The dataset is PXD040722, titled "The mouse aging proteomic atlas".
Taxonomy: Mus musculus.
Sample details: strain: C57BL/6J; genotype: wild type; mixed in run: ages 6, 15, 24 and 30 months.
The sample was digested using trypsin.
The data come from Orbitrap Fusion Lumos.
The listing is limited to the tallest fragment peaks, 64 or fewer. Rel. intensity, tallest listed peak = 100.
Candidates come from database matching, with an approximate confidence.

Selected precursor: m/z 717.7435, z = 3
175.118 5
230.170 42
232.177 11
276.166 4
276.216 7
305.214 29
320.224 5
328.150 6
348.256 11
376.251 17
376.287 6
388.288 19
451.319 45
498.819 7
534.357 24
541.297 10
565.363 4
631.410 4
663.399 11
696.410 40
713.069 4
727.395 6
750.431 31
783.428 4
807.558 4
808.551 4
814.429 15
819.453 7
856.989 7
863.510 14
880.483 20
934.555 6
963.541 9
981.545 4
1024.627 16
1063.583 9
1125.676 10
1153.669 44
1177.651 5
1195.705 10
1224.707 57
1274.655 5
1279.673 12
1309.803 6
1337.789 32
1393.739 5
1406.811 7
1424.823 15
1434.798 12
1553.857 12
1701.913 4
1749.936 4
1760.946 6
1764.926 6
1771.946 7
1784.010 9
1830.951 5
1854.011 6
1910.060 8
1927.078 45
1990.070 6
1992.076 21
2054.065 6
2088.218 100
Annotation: 305.214 [cleaved tag], 348.256 [a1], 376.251 [b1], 451.319 [y1], 534.357 [y2-CH4SO], 663.399 [y3-CH4SO], 696.410 [prec-CH4SO+++], 727.395 [y3], 750.431 [y4-CH4SO], 808.551 [b2], 814.429 [y4], 863.510 [y5-CH4SO], 934.555 [y6-CH4SO], 1024.627 [b4], 1125.676 [a5], 1153.669 [b5], 1224.707 [b6], 1279.673 [y9-CH4SO], 1309.803 [a7], 1337.789 [b7], 1406.811 [b8-H2O], 1424.823 [b8], 1553.857 [b9]
Candidates:
1. [TMTpro]-AK[TMTpro]SEEALSEM[Oxidation]K[TMTpro]	99%
Theoretical neutral mass: 2150.2075 Da | Share of listed intensity explained: 50% | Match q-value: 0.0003 | From protein: Ankycorbin (Rai14, Q9EP71) | Residues: 692-702 | Protein's organism: Mus musculus | Precursor neutral mass: 2150.209 Da | Residues whose order the peaks leave open: S3-E4